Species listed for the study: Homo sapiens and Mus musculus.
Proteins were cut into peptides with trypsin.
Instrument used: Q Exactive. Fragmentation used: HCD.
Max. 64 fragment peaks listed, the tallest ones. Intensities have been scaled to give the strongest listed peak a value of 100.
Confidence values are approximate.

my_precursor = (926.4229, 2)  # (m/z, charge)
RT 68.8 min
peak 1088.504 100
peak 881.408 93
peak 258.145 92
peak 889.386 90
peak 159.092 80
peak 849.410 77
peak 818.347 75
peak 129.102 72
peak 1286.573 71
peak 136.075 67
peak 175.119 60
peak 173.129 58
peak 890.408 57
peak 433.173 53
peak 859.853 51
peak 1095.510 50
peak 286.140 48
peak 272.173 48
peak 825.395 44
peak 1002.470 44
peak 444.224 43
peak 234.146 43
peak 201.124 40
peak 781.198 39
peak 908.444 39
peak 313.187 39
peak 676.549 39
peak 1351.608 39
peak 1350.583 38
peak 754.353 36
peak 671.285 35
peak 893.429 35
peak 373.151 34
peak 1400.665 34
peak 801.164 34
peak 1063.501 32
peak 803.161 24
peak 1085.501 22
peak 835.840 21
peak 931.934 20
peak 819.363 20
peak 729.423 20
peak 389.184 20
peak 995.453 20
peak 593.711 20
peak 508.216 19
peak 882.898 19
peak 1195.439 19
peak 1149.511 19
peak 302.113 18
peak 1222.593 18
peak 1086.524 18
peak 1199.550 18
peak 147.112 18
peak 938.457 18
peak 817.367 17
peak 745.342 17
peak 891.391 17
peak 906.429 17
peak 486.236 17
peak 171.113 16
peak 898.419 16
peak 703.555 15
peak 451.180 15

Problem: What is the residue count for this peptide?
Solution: Residue count: 16.

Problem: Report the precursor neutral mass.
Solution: 1850.831 Da, obtained as 2 × (m/z − 1.00728).

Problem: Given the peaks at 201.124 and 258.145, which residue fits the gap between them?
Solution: The difference is 57.021, which corresponds to glycine (G), residue mass 57.021.

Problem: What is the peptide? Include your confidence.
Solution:
#1 TVGMLSNM(ox)IAFYDM(ox)AR | highly likely

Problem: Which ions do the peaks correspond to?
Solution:
| m/z | ion |
|---|---|
| 136.075 | immonium Y |
| 173.129 | a2 |
| 175.119 | y1 |
| 201.124 | b2 |
| 258.145 | b3 |
| 389.184 | b4 |
| 444.224 | y4-CH4SO |
| 508.216 | y4 |
| 671.285 | y5 |
| 754.353 | y6-CH4SO |
| 817.367 | y14-H2O^2 |
| 818.347 | y6 |
| 825.395 | y7-CH4SO |
| 889.386 | y7 |
| 1002.470 | y8 |
| 1149.511 | y9 |
| 1199.550 | y10-CH4SO |
| 1350.583 | y11 |

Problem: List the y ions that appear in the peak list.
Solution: y1, y4, y5, y6, y7, y8, y9 and y11.